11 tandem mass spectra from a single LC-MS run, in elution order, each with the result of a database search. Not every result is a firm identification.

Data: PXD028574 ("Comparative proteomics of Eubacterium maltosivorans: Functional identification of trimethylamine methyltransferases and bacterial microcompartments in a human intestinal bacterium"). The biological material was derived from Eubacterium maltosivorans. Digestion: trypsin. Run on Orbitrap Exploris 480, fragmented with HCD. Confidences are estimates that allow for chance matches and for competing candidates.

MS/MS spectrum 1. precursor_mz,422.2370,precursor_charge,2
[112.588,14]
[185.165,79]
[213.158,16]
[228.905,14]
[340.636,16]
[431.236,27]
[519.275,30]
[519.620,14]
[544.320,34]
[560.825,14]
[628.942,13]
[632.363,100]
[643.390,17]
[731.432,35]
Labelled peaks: 431.236 is y3, 544.320 is y4, 643.390 is y5
Best match: EAVIQQR, fairly high, 90%
Matched intensity: 18%

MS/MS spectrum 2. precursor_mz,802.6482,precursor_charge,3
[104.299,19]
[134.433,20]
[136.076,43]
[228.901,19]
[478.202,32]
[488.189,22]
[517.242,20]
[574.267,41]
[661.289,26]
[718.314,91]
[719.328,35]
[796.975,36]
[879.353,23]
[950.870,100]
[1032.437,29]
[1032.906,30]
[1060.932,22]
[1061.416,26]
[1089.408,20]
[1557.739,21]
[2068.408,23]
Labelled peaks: -
Best match: no confident match

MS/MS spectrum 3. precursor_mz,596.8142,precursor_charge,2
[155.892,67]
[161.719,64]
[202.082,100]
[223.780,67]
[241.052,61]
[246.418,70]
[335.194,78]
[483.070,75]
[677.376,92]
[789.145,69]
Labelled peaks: 202.082 is b2, 335.194 is y3, 677.376 is y6
Best match: SNSNLQTITSK, low, 50%

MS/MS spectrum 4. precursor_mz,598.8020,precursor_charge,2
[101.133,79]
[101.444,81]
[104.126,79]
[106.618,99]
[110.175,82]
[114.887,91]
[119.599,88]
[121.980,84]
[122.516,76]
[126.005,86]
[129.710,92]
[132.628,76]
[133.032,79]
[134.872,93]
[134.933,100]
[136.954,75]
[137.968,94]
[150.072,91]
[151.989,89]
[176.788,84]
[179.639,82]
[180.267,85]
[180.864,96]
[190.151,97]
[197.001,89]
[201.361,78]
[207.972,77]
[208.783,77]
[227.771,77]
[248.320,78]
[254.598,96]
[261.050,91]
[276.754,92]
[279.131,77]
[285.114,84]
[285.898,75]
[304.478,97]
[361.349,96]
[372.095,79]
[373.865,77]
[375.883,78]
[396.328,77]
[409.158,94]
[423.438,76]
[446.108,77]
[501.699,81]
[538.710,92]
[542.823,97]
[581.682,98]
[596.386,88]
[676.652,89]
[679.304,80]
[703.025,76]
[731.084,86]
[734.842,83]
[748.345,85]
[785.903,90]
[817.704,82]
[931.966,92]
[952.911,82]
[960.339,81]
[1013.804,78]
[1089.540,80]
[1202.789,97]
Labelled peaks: -
Best match: no reliable match

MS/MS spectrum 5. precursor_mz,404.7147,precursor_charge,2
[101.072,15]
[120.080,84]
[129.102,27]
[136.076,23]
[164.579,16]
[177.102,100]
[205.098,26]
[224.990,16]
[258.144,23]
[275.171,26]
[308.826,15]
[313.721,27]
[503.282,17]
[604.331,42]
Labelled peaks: 101.072 is immonium Q, 120.080 is immonium F, 129.102 is y1-H2O, 177.102 is a2, 205.098 is b2, 258.144 is y2-NH3, 275.171 is y2, 503.282 is y4, 604.331 is y5
Best match: GFTLDQK, medium, 75%

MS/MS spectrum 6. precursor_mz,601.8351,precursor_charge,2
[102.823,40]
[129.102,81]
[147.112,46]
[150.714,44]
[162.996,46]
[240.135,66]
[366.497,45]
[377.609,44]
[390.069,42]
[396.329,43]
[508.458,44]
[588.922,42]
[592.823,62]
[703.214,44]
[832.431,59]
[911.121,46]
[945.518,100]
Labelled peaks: -
Best match: unidentified

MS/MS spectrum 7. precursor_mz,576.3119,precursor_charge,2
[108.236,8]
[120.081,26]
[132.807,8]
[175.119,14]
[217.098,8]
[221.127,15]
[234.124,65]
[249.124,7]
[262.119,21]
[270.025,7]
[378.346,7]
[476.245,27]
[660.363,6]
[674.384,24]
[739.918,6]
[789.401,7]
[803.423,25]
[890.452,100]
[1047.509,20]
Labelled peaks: -
Best match: no confident match

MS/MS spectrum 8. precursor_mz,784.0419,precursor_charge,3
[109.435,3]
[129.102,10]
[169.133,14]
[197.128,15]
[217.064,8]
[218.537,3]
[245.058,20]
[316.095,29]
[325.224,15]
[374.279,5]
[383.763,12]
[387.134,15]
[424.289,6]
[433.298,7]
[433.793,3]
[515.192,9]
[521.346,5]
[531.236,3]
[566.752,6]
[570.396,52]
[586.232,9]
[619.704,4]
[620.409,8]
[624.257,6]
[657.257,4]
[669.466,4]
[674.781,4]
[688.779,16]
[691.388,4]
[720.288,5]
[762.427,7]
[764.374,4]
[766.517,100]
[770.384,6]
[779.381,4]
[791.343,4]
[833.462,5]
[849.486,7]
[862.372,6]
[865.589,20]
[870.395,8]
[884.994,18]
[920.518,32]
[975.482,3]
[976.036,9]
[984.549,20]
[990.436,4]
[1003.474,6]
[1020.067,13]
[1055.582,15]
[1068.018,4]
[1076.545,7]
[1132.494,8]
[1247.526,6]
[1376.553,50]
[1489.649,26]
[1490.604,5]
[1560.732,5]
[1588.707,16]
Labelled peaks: -
Best match: no peptide assigned

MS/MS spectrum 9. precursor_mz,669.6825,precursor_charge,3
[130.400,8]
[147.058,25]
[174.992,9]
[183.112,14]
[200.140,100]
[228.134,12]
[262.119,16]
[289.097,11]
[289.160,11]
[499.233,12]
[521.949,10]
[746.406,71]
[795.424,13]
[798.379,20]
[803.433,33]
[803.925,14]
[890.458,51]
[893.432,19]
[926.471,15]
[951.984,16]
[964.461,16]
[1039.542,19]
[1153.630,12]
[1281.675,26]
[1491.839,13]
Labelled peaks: -
Best match: none found

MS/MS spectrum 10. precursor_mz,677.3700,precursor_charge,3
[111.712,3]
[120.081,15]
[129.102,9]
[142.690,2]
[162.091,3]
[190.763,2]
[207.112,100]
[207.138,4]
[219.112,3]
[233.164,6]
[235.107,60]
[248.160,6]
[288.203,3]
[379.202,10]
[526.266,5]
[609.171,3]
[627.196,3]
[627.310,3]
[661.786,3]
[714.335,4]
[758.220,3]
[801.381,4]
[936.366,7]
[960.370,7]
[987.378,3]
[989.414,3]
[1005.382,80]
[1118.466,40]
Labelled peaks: -
Best match: no peptide assigned

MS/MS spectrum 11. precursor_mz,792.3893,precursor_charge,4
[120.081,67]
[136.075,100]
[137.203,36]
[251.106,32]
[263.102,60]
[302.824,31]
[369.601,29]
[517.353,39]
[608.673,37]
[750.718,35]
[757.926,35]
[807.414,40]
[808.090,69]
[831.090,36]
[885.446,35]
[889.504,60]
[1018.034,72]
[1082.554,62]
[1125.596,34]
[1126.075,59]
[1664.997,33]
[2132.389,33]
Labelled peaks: -
Best match: unidentified